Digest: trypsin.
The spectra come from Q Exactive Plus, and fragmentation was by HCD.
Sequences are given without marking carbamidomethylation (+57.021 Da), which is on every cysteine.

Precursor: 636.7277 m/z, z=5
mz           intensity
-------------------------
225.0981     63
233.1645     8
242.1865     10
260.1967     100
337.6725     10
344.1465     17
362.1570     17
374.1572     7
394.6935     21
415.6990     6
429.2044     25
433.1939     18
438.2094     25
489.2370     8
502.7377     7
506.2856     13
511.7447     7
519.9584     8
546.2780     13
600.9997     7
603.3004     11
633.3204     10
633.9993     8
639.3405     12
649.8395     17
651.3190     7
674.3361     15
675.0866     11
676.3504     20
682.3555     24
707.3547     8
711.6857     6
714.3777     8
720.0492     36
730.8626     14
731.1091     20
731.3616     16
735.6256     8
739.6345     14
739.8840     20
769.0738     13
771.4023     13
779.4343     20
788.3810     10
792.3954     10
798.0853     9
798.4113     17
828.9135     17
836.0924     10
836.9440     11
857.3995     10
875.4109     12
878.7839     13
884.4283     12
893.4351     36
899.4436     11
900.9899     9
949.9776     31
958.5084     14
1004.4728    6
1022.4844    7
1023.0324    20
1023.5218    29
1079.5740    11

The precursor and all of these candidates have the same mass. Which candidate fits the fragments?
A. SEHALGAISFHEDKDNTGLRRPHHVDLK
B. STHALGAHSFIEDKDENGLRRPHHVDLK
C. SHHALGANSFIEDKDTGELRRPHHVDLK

Candidate C.

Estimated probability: 0.99
Peaks accounted for: b2 = 225.0981, y2-18 = 242.1865, y2 = 260.1967, b7^2 = 337.6725, b3-18 = 344.1465, b3 = 362.1570, b8^2 = 394.6935, b9-18^2 = 429.2044, b4 = 433.1939, b9^2 = 438.2094, b10-18^2 = 502.7377, b10^2 = 511.7447, y13^3 = 519.9584, b5 = 546.2780, y15^3 = 600.9997, b6 = 603.3004, prec-17^5 = 633.3204, y16^3 = 639.3405, b7 = 674.3361, y17^3 = 682.3555, y18^3 = 720.0492, y19^3 = 769.0738, y13^2 = 779.4343, b8 = 788.3810, y20^3 = 798.0853, y21^3 = 836.0924, y14^2 = 836.9440, b9-18 = 857.3995, b9 = 875.4109, y23^3 = 878.7839, y15^2 = 900.9899, y16^2 = 958.5084, b10-18 = 1004.4728, b10 = 1022.4844, y17^2 = 1023.0324, y18^2 = 1079.5740